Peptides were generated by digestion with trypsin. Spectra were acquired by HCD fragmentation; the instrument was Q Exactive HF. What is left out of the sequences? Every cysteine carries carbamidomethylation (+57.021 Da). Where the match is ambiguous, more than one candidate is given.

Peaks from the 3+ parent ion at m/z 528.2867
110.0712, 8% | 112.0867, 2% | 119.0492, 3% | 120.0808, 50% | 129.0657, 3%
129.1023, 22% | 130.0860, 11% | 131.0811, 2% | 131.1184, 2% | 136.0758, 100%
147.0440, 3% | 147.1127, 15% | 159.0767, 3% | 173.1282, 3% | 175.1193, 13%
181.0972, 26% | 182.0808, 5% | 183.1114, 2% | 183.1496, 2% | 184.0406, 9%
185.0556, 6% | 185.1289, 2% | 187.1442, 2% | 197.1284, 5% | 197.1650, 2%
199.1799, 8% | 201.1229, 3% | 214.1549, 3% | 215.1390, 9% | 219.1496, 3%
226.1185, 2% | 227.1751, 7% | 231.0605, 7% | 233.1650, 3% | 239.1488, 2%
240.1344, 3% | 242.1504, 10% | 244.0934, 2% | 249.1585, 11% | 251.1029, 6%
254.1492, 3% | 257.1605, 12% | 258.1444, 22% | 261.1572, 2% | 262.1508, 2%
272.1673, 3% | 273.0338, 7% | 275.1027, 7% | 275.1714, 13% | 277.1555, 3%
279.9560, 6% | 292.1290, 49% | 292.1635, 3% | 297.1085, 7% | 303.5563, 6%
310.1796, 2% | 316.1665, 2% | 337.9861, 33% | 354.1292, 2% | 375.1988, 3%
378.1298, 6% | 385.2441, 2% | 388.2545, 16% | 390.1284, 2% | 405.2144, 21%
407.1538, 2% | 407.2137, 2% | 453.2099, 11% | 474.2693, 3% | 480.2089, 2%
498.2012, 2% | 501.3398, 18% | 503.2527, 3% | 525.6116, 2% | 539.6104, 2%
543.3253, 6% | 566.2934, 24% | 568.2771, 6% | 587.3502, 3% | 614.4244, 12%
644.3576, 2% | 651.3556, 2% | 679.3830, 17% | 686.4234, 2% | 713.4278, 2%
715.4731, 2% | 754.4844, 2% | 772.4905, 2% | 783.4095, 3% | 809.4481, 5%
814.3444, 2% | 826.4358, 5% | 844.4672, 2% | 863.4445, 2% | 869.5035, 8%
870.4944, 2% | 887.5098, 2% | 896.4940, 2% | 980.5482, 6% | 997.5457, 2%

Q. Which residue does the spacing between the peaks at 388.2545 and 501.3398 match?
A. Gap 113.0853: leucine or isoleucine (L/I), residue mass 113.0841.

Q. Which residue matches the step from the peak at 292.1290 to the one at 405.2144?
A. With a residue mass of 113.0841, leucine or isoleucine (L/I) matches the gap of 113.0854.

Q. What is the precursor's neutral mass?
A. 1581.838 Da, obtained as 3 × (m/z − 1.00728).

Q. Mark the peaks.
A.
- 147.1127: y1 +K
- 275.1714: y2 +Q
- 388.2545: y3 +I
- 501.3398: y4 +L
- 614.4244: y5 +L
- 715.4731: y6 +T
- 772.4905: y7 +G
- 292.1290: b2 +YQ
- 405.2144: b3 +I
- 568.2771: b4 +Y
- 129.1023: y1-H2O
- 130.0860: y1-NH3
- 257.1605: y2-H2O
- 258.1444: y2-NH3
- 754.4844: y7-H2O
- 869.5035: y8-H2O
- 870.4944: y8-NH3
- 275.1027: b2-NH3
- 385.2441: internal GTLL
- 407.1538: internal YQD
- 136.0758: immonium Y

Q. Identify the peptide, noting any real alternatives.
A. YQIYQDGTLLIQK 0.99

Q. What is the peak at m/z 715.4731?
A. m/z 715.4731 represents y6, namely the last 6 residues (TLLIQK), charge 1+.